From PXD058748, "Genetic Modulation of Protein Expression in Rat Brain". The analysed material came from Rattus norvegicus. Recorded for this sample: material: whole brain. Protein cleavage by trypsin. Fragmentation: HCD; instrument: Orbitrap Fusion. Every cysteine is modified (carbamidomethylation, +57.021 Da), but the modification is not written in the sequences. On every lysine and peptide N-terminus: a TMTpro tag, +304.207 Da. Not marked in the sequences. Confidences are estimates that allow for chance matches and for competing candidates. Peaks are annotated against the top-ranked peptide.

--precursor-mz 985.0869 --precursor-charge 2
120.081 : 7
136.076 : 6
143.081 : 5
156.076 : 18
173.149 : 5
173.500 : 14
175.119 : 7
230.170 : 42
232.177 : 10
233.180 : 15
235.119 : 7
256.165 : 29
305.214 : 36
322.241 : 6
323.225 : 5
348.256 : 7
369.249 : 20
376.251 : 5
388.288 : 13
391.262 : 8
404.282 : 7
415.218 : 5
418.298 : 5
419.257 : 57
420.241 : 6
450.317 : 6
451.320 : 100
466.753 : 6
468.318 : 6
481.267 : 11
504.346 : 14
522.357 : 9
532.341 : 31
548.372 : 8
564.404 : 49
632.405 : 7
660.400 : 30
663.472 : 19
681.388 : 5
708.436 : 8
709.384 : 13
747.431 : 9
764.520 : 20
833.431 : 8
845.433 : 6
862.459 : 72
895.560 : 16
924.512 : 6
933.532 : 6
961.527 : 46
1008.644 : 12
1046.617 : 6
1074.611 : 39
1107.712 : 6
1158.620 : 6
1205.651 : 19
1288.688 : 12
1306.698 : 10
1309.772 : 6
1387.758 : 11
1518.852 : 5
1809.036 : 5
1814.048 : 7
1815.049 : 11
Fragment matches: 451.320 y1 +K, 564.404 y2 +I, 663.472 y3 +V, 764.520 y4 +T, 895.560 y5 +M, 1008.644 y6 +L, 1107.712 y7 +V, 1309.772 y9 +SD, 419.257 b1 +N, 532.341 b2 +L, 660.400 b3 +Q, 747.431 b4 +S, 862.459 b5 +D, 961.527 b6 +V, 1074.611 b7 +L, 1205.651 b8 +M, 1306.698 b9 +T, 1518.852 b11 +VI, 845.433 b5-NH3, 1288.688 b9-H2O, 1387.758 b10-H2O, 391.262 a1, 504.346 a2, 632.405 a3, 933.532 a6, 1046.617 a7, 415.218 int SDVL, 305.214 intact tag
Proposed peptide: NLQSDVLMTVIK
How sure: 99%
Modifications: only the fixed ones
Molecular formula: C75[13C]14H155N17[15N]4O25S
Monoisotopic mass: 1968.1575 Da
Error: +0.9 ppm
Intensity explained: 65%
Bond coverage: 11 of 11
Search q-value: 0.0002
Protein: ATP-dependent DNA/RNA helicase DHX36 (Dhx36, D4A2Z8)
Residues: 332-343
Protein's organism: Rattus norvegicus
Observed mass: 1968.159 Da
Residues whose order the peaks leave open: none